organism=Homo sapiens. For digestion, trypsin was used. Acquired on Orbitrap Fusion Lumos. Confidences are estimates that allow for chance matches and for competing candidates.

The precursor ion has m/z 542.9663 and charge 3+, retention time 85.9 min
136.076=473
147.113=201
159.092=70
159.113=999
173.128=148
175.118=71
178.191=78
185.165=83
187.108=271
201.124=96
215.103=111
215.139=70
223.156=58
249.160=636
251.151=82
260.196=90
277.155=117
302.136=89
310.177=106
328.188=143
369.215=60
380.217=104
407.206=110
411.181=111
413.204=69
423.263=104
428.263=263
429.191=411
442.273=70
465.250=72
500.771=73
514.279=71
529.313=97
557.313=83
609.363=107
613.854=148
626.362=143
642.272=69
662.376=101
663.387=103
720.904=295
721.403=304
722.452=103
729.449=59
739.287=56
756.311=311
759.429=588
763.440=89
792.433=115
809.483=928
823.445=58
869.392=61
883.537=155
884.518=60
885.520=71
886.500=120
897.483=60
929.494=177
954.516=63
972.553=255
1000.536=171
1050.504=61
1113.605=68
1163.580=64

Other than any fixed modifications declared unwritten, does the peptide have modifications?
Yes. Modification list: carbamidomethylation on C9.

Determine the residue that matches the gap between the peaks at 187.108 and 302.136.
The step is 115.028; aspartate (D) has residue mass 115.027 and matches it.

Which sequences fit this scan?
SVDVLLAHC[Carbamidomethyl]TASLIK
Chance of being right: 0.99
Also possible: none in contention

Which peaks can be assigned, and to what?
147.113 y1, 260.196 y2, 792.433 y7, 929.494 y8, 465.250 y8^2+, 1000.536 y9, 500.771 y9^2+, 1113.605 y10, 557.313 y10^2+, 613.854 y11^2+, 663.387 y12^2+, 720.904 y13^2+, 187.108 b2, 302.136 b3, 514.279 b5, 609.363 b6-18, 159.113 a2, 328.188 DVL internal, 721.403 y13^2+ iso1

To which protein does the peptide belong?
Anion exchange transporter (SLC26A7, Q8TE54), residues 601 to 615.

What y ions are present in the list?
y1, y2, y7, y8, y9, y10, y11, y12 and y13.

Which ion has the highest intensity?
The ion at m/z 159.113 is a2, corresponding to the first 2 residues (SV), charge 1+, minus CO.